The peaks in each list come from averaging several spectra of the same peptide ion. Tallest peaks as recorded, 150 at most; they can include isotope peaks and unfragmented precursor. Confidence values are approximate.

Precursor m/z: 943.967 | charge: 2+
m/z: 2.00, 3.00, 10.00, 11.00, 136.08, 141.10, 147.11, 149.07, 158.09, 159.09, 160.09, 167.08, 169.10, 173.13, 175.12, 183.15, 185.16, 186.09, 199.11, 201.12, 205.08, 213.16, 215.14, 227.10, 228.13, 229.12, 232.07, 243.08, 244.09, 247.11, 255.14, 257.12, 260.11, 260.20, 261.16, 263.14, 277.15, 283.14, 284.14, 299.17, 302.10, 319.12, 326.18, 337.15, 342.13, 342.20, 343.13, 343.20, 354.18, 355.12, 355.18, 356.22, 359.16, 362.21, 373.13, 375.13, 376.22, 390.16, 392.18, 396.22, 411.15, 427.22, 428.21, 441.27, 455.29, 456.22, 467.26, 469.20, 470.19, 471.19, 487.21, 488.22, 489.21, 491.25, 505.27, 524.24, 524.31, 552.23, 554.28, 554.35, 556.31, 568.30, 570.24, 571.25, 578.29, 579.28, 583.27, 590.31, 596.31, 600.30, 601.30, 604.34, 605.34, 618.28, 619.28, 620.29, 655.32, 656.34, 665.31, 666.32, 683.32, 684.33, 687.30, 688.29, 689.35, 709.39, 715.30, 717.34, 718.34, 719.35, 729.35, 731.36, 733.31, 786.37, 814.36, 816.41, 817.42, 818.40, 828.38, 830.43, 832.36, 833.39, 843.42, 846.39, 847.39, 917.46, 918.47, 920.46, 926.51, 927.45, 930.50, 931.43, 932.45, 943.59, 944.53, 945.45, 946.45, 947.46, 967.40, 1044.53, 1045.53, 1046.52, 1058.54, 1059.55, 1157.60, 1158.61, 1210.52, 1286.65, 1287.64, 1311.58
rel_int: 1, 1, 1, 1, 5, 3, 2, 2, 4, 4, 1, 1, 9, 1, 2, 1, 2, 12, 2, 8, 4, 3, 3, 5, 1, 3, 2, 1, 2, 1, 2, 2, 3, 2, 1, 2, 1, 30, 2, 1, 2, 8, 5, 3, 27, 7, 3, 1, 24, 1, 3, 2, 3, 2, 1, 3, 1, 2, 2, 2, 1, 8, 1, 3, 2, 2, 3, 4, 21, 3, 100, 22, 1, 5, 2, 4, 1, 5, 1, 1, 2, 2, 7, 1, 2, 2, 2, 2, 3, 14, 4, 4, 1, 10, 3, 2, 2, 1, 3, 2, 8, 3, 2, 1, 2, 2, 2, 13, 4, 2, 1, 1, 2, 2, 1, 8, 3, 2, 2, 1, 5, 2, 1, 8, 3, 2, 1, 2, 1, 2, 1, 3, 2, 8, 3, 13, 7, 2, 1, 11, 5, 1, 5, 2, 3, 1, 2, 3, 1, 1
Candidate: DLPEDIYVVIEIPAN(deam)AD
Match confidence: 0.99
Modifications: deamidation on N15
Backbone bonds with an ion: 8 of 16
Protein's organism: Escherichia coli
Stretches of unproven order: D1-L2, P3-D5, I12-N15, A16-D17
Annotated peaks:
- 205.08: y2
- 229.12: b2
- 570.24: b5
- 683.32: b6
- 846.39: b7
- 1044.53: b9
- 1157.60: b10
- 1286.65: b11
- 302.10: y3-H2O
- 373.13: y4-H2O
- 470.19: y5-H2O
- 583.27: y6-H2O
- 552.23: b5-H2O
- 665.31: b6-H2O
- 828.38: b7-H2O
- 927.45: b8-H2O
- 201.12: a2
- 655.32: a6
- 818.40: a7
- 136.08: imm. Y
- 471.19: y5-H2O 13C
- 571.25: b5 13C
- 666.32: b6-H2O 13C
- 684.33: b6 13C
- 847.39: b7 13C
- 1045.53: b9 13C
- 1046.52: b9 13C2
- 1158.61: b10 13C
- 1287.64: b11 13C

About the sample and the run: Sample organism: Escherichia coli. Spectra were acquired by HCD fragmentation.